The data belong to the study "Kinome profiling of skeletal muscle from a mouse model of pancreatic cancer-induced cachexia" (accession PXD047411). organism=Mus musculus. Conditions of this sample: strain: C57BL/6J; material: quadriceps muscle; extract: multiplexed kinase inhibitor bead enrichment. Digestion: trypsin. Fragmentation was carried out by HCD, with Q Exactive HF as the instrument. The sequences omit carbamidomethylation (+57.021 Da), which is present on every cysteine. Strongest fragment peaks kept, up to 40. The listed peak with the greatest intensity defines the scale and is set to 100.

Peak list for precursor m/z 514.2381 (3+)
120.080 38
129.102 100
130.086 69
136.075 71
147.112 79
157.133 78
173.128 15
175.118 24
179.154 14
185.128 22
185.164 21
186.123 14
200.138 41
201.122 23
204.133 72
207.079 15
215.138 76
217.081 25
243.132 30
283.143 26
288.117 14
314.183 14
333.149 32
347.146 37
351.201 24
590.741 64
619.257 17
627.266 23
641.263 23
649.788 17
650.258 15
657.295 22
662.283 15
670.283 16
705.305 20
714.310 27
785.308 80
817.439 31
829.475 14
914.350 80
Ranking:
* NLANLEVSEGDTIK and a calcium ion in place of two protons (+37.947 Da), position not fixed by the fragments (less likely)
* LTWKPEDFDNM(+15.99)K as its M+1 isotope (less likely)
More than one sequence is compatible with the scan.
Precursor neutral mass: 1539.692 Da
Peaks accounted for (best match):
129.102 → y1-H2O
130.086 → y1-NH3
147.112 → y1
200.138 → a2
657.295 → y12²⁺